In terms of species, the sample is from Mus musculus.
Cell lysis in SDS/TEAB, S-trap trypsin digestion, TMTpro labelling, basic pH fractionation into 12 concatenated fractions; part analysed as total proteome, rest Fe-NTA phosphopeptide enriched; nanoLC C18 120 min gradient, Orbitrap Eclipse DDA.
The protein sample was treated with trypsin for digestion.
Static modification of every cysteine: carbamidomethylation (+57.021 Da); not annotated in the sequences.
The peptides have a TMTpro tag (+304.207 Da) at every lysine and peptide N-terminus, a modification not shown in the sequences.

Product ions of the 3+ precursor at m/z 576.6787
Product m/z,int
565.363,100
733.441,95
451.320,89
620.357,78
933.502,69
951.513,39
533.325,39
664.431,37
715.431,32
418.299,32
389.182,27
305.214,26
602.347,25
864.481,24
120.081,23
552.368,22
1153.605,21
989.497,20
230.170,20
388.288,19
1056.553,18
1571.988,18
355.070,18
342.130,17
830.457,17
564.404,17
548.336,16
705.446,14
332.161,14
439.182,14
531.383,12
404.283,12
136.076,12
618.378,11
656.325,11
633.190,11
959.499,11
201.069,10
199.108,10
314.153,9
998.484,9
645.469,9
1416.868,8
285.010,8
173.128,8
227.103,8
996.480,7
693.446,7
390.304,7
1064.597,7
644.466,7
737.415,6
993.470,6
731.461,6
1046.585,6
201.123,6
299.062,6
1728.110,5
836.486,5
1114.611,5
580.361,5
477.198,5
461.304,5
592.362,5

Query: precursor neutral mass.
From (m/z − 1.00728) × 3 we get 1727.014 Da.

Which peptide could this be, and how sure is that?
LN(+0.98)SLMSLVNK
Posterior probability: 0.99

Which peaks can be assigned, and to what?
173.128,int SL-CO
201.123,int SL
305.214,cleaved tag
390.304,a1
418.299,b1
451.320,y1
533.325,b2
548.336,y2-NH3
565.363,y2
592.362,a3
602.347,b3-H2O
620.357,b3
664.431,y3
705.446,a4
715.431,b4-H2O
733.441,b4
836.486,a5
864.481,b5
933.502,b6-H2O
951.513,b6
1046.585,b7-H2O
1064.597,b7

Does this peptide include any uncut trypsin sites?
Zero.

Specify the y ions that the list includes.
y1, y2 and y3.

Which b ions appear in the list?
b1, b2, b3, b4, b5, b6 and b7.

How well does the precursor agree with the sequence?
Computed m/z 576.6789, giving -0.3 ppm error.